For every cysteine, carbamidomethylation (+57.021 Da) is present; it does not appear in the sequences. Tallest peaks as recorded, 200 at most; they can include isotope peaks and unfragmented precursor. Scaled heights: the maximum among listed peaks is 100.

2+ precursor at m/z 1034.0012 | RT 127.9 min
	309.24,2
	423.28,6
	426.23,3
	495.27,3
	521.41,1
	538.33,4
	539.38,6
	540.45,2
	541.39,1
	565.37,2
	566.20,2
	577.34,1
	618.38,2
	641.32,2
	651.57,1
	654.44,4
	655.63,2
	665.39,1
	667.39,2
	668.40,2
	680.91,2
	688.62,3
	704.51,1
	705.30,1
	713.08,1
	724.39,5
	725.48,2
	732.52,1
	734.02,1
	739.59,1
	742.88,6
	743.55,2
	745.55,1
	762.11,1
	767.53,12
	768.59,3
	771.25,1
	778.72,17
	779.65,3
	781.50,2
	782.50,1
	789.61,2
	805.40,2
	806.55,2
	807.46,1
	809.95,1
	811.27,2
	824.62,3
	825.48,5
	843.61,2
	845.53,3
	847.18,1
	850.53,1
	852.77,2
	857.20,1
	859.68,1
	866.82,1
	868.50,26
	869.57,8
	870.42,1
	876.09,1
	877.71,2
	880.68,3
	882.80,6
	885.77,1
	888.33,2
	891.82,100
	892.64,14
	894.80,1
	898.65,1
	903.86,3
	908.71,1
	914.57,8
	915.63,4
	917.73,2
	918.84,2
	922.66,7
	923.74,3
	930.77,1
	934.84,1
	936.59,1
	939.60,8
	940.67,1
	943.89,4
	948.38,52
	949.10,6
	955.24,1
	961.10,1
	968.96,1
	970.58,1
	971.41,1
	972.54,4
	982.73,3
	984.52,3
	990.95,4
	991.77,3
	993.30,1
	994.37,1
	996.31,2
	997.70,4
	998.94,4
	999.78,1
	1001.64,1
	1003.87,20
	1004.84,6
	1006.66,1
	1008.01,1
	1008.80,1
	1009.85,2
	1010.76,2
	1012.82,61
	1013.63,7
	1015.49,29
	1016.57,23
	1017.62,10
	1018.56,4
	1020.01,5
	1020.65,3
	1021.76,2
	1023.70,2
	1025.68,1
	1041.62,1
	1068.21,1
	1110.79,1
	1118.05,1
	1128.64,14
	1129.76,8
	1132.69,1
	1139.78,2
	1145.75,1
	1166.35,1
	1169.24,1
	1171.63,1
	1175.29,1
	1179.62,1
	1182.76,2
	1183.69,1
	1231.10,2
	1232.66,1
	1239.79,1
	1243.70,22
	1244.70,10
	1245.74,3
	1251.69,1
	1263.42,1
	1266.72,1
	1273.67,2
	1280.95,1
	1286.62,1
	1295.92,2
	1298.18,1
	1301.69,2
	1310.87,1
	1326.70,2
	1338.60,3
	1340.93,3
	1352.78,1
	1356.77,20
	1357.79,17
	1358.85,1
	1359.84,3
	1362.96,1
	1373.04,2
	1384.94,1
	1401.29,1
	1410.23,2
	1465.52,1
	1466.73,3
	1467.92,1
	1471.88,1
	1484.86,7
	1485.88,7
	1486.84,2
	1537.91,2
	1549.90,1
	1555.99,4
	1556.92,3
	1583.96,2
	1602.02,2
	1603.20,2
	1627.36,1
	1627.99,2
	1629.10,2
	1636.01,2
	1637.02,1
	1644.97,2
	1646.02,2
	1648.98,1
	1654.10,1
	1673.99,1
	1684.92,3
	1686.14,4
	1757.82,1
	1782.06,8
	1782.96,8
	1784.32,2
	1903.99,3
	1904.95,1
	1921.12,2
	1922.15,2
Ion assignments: y3 423.28, y4 538.33, y6 724.39, y6 isotope 725.48, y14 2+ 778.72, b7 824.62, y8 868.50, y8 isotope 869.57, y16 2+ 891.82, b8-NH3 922.66, b8-NH3 isotope 923.74, b8 939.60, b8 isotope 940.67, y17 2+ 948.38, y9 1015.49, y9 isotope 1016.57, y10 1128.64, y10 isotope 1129.76, y11 1243.70, y11 isotope 1244.70, y12 1356.77, y12 isotope 1357.79, y13 1484.86, y13 isotope 1485.88, y14-H2O 1537.91, y14 1555.99, y14 isotope 1556.92, b15-NH3 1627.99, b15-NH3 isotope 1629.10, y15 1684.92, y16 1782.06, y16 isotope 1782.96, b17-NH3 1903.99, b17-NH3 isotope 1904.95
Match: [Carbamyl]-EIPEAKLDIFGSGEDFEK (90%)
Chemical formula: C92H139N21O33
Mass error: +1.7 ppm
Bonds covered: 13 of 17
From protein: Poly(glycerol-phosphate) alpha-glucosyltransferase (tagE, P13484)
Protein's organism: Bacillus subtilis
Measured neutral mass: 2065.988 Da

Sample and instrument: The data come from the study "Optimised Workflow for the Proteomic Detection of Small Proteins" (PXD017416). Sample organism: Bacillus subtilis subsp. subtilis str. 168. Conditions of this sample: strain: 168 trp+; material: cells; extract: Lys-C digest; method: LTQ Orbitrap Elite, CID. Fragmentation used: CID. Fragment masses are of low resolution, good to about 0.5 m/z.